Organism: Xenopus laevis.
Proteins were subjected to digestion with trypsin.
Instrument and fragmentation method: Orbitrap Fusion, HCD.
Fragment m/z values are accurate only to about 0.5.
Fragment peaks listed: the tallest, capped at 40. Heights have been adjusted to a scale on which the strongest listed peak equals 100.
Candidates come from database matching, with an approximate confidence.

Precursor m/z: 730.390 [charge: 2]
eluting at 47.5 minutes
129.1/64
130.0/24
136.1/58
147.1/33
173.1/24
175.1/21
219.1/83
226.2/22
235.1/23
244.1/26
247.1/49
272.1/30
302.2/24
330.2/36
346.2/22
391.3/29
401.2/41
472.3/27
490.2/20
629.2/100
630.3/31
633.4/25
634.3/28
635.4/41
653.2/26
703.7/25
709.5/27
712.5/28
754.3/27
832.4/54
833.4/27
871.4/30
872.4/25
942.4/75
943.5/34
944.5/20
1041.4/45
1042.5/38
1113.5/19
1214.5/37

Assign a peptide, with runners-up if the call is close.
VFTAVANQPWAQK
How sure: confident

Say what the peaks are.
y1+: 147.1
y3+: 346.2
y5+: 629.2
y7+: 871.4
y8+: 942.4
y9+: 1041.4
b2+: 247.1
y1-H2O+: 129.1
b3-H2O+: 330.2
b4-H2O+: 401.2
a2+: 219.1
a5+: 490.2
y5+ isotope: 630.3
y8+ isotope: 943.5